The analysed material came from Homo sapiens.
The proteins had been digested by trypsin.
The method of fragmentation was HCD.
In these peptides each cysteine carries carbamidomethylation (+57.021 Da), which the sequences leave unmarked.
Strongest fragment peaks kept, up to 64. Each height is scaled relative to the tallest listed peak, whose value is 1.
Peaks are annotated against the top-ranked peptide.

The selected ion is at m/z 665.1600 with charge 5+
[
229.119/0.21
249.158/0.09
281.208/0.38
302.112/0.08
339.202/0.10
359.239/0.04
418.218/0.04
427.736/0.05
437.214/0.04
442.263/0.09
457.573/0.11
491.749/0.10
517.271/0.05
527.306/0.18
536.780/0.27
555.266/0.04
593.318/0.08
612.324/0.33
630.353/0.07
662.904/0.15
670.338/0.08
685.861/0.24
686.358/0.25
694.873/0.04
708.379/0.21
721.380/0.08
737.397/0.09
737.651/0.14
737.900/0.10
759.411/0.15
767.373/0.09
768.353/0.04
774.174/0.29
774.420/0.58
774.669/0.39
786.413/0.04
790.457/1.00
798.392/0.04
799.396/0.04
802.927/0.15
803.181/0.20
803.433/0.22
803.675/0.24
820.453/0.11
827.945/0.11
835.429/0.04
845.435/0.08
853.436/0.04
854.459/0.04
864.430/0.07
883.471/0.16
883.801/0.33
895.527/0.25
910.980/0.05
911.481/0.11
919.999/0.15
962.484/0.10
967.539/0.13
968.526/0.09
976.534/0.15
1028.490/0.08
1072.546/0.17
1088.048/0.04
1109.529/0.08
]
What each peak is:
m/z 359.239: y_3 +LAR
m/z 708.379: y_6 +PHD
m/z 845.435: y_7 +H
m/z 491.749: y_8 2+ +H
m/z 612.324: y_11 2+ +GAI
m/z 685.861: y_12 2+ +F
m/z 457.573: y_12 3+
m/z 911.481: y_17 2+
m/z 721.380: y_20 3+ +SRP
m/z 883.471: y_24 3+
m/z 229.119: b_2 +LD
m/z 827.945: b_15 2+
m/z 919.999: b_17 2+ +PS
m/z 976.534: b_18 2+ +L
m/z 593.318: y_5-H2O
m/z 1072.546: y_20-H2O 2+
m/z 910.980: b_17-H2O 2+
m/z 967.539: b_18-H2O 2+
m/z 437.214: int HDLA
m/z 686.358: y_12 2+ 13C
m/z 883.801: y_24 3+ 13C
Best hit: LDFGLKPEFLSRPPGPSLFGAIHHPHDLAR, 0.90
PTMs: none | Chemical formula: C155H233N43O39 | Monoisotopic mass: 3320.7571 Da | Bonds covered: 12 of 29 | Organism: Homo sapiens | Order not fixed by the main ion series: L1-D2, F3-K6, P7-L10, S11-P13, P14-G15, P16-S17, G20-I22, P25-D27, L28-R30